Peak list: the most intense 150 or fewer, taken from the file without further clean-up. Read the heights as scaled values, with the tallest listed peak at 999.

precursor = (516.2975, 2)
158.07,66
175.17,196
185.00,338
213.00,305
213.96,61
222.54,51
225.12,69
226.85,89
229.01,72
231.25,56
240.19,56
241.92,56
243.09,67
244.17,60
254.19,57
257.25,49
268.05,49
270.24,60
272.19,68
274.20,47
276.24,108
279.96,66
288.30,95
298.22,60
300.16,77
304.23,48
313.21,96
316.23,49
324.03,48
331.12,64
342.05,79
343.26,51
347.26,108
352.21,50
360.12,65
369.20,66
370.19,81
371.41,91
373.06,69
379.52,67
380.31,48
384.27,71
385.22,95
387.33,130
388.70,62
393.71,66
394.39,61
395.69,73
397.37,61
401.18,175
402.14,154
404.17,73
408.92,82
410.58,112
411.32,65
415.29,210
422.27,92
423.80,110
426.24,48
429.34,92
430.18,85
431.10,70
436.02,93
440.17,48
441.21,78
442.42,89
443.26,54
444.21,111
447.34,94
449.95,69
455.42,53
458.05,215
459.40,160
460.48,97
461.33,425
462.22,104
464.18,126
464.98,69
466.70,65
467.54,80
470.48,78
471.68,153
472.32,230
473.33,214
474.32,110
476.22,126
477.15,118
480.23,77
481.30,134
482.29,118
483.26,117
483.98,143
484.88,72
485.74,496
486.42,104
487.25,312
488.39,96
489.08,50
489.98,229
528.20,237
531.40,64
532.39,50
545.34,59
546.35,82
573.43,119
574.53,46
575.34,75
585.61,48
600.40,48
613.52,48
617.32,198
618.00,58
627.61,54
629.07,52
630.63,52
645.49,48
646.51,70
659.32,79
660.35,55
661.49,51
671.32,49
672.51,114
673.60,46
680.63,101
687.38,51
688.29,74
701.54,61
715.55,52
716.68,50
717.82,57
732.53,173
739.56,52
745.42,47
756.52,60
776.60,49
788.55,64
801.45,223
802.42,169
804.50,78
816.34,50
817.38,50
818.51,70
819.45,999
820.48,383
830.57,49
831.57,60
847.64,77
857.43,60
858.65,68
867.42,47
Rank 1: LVSDLGK[Carbamyl]TR
Estimated confidence: moderate
Other possibilities: none close
Fragment matches: 175.17: y1 | 185.00: a2 | 213.00: b2 | 272.19: a3 | 276.24: y2 | 300.16: b3 | 415.29: b4 | 429.34: y3-H2O or b8(2+) | 447.34: y3 | 487.25: y4-NH3 | 488.39: y4-NH3 M+1 | 528.20: b5 | 617.32: y5 | 732.53: y6 | 756.52: b7 | 801.45: y7-H2O | 819.45: y7 | 820.48: y7 M+1 | 857.43: b8

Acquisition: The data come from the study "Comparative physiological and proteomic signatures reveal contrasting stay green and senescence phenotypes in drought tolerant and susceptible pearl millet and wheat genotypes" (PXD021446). The study's record names Triticum aestivum and [Pennisetum] glaucum subsp. monodii. Sample conditions: extract: total protein, SDS-PAGE pre-fractionated, in-gel tryptic digest. Protease: trypsin. Instrument used: LTQ Orbitrap Elite. Fragmentation used: CID. Low-resolution MS/MS; allow 0.5 m/z on fragment masses.